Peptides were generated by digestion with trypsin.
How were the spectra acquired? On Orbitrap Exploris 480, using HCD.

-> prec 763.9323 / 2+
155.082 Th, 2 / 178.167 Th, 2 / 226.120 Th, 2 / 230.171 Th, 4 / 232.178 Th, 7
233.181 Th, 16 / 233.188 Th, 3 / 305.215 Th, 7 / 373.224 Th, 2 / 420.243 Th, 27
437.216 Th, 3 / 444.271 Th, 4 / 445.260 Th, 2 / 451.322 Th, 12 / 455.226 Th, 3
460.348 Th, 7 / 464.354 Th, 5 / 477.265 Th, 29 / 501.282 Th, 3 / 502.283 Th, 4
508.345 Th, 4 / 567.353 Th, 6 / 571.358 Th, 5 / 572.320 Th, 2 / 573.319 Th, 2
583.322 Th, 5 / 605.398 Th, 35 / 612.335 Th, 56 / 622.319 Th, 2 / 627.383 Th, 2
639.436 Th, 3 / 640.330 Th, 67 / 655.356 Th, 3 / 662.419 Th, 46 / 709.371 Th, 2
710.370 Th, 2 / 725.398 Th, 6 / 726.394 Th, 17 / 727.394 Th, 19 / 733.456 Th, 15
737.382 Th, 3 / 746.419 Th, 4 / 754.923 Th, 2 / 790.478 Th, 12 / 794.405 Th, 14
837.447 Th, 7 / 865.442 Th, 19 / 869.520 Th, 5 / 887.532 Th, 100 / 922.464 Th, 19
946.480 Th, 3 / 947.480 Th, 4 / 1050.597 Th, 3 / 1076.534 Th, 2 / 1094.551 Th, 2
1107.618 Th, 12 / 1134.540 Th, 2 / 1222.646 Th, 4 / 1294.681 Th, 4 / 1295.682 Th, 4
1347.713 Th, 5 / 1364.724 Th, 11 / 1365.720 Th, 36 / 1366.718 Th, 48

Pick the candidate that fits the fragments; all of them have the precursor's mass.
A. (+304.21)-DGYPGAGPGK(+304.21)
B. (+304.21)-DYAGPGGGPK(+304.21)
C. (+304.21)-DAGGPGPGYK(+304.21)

Pick A, (+304.21)-DGYPGAGPGK(+304.21). Matched b and y fragment ions: 18 for A, 8 for B and 4 for C.

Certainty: near certain, 99%
Ion assignments: 155.08 (internal-PG), 226.12 (internal-PGA), 305.22 (tag ion), 420.24 (b1), 437.22 (internal-PGAGPG), 444.27 (y7^2), 451.32 (y1), 477.27 (b2), 508.35 (y2), 605.40 (y3), 612.34 (a3), 622.32 (b3-H2O), 640.33 (b3), 662.42 (y4), 733.46 (y5), 737.38 (b4), 754.92 (p-H2O^2), 790.48 (y6), 794.41 (b5), 837.45 (a6), 865.44 (b6), 887.53 (y7), 922.46 (b7), 1050.60 (y8), 1076.53 (b9), 1107.62 (y9)